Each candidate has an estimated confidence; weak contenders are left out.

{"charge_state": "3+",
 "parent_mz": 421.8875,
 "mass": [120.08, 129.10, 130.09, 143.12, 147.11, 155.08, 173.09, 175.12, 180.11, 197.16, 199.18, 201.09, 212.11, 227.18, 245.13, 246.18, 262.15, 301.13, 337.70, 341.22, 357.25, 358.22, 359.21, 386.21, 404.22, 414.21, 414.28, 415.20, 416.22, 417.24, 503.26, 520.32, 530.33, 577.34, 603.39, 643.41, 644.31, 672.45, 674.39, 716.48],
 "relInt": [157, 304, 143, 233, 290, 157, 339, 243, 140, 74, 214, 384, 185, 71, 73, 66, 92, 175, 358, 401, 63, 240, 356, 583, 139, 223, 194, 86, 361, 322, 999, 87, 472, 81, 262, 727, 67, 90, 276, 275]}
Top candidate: LYHFTVSGPSR 0.99
Modifications: none; Monoisotopic mass: 1262.6408 Da; Mass error: -0.1 ppm; Matched intensity: 26%; Backbone bonds with an ion: 6 of 10; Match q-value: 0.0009; Neutral mass: 1262.641 Da; Order taken from the database: L1-H3, F4-V6
Labelled peaks: [(120.08, "Imm-F"), (175.12, "y(1)"), (180.11, "y(3)^2"), (262.15, "y(2)"), (359.21, "y(3)"), (414.21, "b(3)"), (416.22, "y(4)"), (503.26, "y(5)"), (644.31, "b(5)-H2O")]

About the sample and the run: Species listed for the study: Spodoptera frugiperda and Trichoplusia ni. Sample conditions: strain: High Five; material: cells; extract: tryptic peptides, high pH reversed-phase prefractionated; method: MaxQuant Andromeda peak list, HCD FTMS. Peptides were generated by digestion with trypsin. The peak lists were processed by MaxQuant, which moves fragments of known charge to their 1+ m/z.